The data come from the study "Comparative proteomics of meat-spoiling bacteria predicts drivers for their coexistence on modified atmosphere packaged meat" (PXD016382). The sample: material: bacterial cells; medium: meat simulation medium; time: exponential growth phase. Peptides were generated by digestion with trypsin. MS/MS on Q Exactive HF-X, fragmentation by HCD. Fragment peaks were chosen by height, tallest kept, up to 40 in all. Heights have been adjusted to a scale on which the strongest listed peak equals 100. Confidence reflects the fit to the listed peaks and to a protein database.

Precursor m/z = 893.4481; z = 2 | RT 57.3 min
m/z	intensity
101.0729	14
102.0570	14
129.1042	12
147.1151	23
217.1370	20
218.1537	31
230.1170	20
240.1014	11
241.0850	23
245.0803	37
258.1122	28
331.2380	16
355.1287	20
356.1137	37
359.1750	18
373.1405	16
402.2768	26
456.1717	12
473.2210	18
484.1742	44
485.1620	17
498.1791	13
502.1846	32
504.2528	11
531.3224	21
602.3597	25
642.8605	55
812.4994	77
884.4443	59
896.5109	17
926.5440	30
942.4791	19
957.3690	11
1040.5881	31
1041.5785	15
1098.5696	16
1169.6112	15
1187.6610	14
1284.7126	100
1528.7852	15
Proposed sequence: QEDEPFNNPLAEALAK
Certainty: firm
Molecular formula: C78H120N20O28; Share of listed intensity explained: 87%; Backbone bonds with an ion: 13 of 15; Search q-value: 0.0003; Protein's organism: Brochothrix thermosphacta; Order not shown by the fragments: Q1-E2, P9-L10
Assigned peaks:
101.0729 a1
102.0570 imm. E
129.1042 y1-H2O
147.1151 y1
218.1537 y2
230.1170 a2
240.1014 b2-H2O
241.0850 b2-NH3
245.0803 int. ED
258.1122 b2
331.2380 y3
355.1287 b3-H2O
356.1137 b3-NH3
359.1750 int. PFN
373.1405 b3
402.2768 y4
473.2210 int. PFNN
484.1742 b4-H2O
485.1620 b4-NH3
502.1846 b4
531.3224 y5
602.3597 y6
642.8605 y12²⁺
812.4994 y8
884.4443 precursor-H2O²⁺
926.5440 y9
957.3690 b8-NH3
1040.5881 y10
1187.6610 y11
1284.7126 y12
1528.7852 y14